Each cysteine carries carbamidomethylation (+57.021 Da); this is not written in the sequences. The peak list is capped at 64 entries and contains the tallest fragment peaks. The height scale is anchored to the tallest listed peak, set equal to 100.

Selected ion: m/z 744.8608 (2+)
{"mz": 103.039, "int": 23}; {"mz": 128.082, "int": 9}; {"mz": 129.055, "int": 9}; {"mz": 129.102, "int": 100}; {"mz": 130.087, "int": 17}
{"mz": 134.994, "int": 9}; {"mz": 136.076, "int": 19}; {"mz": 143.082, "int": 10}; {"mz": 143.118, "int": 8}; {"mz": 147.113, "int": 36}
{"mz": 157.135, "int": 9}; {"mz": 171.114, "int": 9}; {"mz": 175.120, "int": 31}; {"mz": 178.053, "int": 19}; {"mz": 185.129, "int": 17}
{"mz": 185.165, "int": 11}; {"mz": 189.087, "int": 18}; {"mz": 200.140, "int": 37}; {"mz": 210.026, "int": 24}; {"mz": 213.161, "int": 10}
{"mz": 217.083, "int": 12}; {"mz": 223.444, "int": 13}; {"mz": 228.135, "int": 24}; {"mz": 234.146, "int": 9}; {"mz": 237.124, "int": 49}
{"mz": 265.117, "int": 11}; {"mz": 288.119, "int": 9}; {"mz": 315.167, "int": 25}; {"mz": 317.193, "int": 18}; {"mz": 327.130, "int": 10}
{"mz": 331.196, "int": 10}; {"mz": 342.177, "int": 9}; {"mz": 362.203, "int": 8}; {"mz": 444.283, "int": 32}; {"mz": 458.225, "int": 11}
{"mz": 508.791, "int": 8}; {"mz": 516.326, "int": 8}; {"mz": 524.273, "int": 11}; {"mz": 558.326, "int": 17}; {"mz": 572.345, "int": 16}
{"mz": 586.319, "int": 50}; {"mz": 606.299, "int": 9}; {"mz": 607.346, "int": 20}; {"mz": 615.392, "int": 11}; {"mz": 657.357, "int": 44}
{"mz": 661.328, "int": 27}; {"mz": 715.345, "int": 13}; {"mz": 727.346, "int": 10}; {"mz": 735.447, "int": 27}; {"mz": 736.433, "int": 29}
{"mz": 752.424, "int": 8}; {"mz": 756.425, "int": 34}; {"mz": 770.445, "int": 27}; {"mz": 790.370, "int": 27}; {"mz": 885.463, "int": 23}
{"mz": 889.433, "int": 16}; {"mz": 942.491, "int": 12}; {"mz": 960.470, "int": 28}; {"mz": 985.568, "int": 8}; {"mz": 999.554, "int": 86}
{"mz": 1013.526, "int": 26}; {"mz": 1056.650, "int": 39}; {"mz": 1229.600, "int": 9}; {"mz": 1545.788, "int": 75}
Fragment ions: 147.11 = y1 +K, 889.43 = y9, 960.47 = y10 +A, 458.23 = b4, 129.10 = y1-H2O, 130.09 = y1-NH3
Rank 1: KEEAAAEGAEGAEVK (fairly high, 90%)
Modified residues: none
Formula: C61H101N17O26
Monoisotopic mass: 1487.7104 Da
Precursor error: -2.2 ppm
Bond coverage: 4 of 14
Species: Chlamydomonas reinhardtii
Observed mass: 1487.707 Da

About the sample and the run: Species in the dataset: Chlamydomonas reinhardtii and Saccharomyces cerevisiae. The sample: material: cell lysate; medium: full medium with 2% glucose; extract: GFP-Trap co-immunoprecipitation, on-bead tryptic digest. Digestion: trypsin. Instrument for these spectra: Q Exactive HF. Multiply charged fragments may be listed at their singly charged m/z, since the data were charge-deconvoluted.